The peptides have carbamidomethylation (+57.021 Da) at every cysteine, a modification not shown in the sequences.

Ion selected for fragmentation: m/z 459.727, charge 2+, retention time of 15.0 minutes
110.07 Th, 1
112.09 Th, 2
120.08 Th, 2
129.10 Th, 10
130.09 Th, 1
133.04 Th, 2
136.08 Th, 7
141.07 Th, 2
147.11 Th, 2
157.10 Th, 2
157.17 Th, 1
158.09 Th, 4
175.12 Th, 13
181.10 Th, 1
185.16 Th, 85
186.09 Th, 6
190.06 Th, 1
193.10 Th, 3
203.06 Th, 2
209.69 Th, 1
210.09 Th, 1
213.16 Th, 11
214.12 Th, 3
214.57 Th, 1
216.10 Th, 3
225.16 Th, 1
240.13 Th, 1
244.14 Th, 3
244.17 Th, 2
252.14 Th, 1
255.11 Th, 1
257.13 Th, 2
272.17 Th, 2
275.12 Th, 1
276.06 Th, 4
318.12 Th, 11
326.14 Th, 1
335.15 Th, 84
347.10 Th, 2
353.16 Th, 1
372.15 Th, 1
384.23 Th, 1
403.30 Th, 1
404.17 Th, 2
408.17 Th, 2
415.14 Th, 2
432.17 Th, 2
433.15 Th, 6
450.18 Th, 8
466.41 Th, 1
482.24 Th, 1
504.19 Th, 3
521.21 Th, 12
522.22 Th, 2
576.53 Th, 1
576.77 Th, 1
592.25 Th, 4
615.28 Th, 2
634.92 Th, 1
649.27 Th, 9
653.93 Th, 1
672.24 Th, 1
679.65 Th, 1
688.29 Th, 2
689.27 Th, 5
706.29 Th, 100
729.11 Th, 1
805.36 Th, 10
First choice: LVGGAADCR - 99%
Share of listed intensity explained: 85% | Backbone bonds with an ion: 8 of 8 | Order taken from the database: none
Annotated peaks:
m/z 175.12: y1
m/z 335.15: y2
m/z 450.18: y3
m/z 521.21: y4
m/z 592.25: y5
m/z 649.27: y6
m/z 706.29: y7
m/z 805.36: y8
m/z 213.16: b2
m/z 158.09: y1-NH3
m/z 318.12: y2-NH3
m/z 432.17: y3-H2O
m/z 433.15: y3-NH3
m/z 504.19: y4-NH3
m/z 688.29: y7-H2O
m/z 689.27: y7-NH3
m/z 185.16: a2
m/z 129.10: int. VG-CO
m/z 157.10: int. VG
m/z 186.09: int. GGA
m/z 214.12: int. VGG
m/z 257.13: int. GGAA
m/z 276.06: int. DC
m/z 347.10: int. ADC
m/z 112.09: immonium R-NH3
m/z 133.04: immonium C(cam)

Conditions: Sample conditions: run type: standard. Spectra were acquired by HCD fragmentation. No biological sample was used; the peptides were synthesised.